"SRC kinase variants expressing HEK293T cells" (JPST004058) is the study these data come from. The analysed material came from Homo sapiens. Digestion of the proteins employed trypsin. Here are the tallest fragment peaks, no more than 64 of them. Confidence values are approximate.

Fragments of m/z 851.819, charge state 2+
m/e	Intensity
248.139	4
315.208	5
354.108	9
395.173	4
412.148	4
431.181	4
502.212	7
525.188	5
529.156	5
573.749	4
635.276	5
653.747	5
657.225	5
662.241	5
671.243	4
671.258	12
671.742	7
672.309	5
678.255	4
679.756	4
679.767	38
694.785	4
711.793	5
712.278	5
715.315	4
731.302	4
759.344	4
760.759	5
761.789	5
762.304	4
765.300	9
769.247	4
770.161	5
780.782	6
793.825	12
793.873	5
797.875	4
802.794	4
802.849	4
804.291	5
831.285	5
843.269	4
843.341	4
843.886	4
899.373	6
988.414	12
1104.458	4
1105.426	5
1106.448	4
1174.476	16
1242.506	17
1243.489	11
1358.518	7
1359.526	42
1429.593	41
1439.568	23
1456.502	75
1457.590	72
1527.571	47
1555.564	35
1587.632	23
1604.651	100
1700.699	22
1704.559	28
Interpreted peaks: 529.16: y4; 672.31: b6; 759.34: b7 +S; 988.41: b9 +DN; 1174.48: b11 +DA; 671.24: b12++ +S(+79.97); 1456.50: b13 +D; 1555.56: b14 +V; 431.18: y4-H3PO4; 502.21: y5-H3PO4; 1243.49: b12-H3PO4; 662.24: b12-H2O++; 1358.52: b13-H3PO4; 679.77: b13-H3PO4++; 1457.59: b14-H3PO4; 1527.57: a14
Hits:
1. GSNYHLSDNDAS(+79.97)DVE | 0.99
Formula: C65H96N19O33P; Monoisotopic mass: 1701.6156 Da; Share of listed intensity explained: 41%; Cleavages seen: 7 of 14; Source protein: Proton myo-inositol cotransporter (SLC2A13, Q96QE2); Residues: 634-648; Taxon: Homo sapiens